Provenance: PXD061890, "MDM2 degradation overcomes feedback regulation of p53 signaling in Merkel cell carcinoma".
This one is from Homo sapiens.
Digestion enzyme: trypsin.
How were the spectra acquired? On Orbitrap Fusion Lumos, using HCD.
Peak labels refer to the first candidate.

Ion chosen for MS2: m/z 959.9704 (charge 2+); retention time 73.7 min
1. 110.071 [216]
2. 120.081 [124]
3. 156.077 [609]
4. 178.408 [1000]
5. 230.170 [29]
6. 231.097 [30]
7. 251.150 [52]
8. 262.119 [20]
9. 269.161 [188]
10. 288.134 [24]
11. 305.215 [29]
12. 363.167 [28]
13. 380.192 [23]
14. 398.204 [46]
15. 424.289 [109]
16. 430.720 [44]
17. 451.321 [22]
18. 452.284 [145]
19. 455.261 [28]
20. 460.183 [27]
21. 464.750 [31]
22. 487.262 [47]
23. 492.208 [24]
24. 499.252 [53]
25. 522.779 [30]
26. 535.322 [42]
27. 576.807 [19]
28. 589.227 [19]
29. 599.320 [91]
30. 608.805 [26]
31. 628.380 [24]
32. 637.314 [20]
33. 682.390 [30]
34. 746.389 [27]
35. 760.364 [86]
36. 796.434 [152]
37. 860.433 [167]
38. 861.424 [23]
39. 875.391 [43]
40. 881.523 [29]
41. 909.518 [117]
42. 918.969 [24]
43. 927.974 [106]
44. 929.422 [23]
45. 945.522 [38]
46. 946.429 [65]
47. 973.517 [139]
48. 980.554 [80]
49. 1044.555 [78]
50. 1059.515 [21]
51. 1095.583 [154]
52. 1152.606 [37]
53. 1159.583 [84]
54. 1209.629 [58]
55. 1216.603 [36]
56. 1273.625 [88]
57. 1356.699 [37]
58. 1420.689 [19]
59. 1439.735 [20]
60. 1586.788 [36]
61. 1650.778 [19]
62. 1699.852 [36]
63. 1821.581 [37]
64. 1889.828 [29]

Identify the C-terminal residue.
Histidine, H.

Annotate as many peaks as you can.
156.077 (y1); 110.071 (Imm-H); 269.161 (y2); 860.433 (b4); 1095.583 (b7-CH4SO); 796.434 (b4-CH4SO); 452.284 (b1); 973.517 (b5); 120.081 (Imm-F); 909.518 (b5-CH4SO); 424.289 (a1); 927.974 (parent-CH4SO(2+)); 599.320 (b2); 1273.625 (b9); 760.364 (y7); 1159.583 (b7); 980.554 (b6-CH4SO); 1044.555 (b6); 946.429 (y9); 1209.629 (b9-CH4SO); 499.252 (y4); 251.150 (y2-H2O); 398.204 (y3); 875.391 (y8); 535.322 (b2-CH4SO); 945.522 (a5); 1152.606 (b8-CH4SO); 1356.699 (b10-CH4SO); 1586.788 (b12-CH4SO); 1216.603 (b8); 231.097 (internal-TE); 682.390 (b3-CH4SO); 305.215 (cleaved tag); 363.167 (internal-GGFT); 746.389 (b3); 380.192 (y3-H2O); 1059.515 (y10); 262.119 (internal-FN); 1420.689 (b10); 1650.778 (b12)

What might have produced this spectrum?
[+304.2071]-FM[+15.9949]FNIADGGFTELH - 0.99

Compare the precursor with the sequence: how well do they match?
A theoretical m/z of 959.9701 puts the error at +0.3 ppm.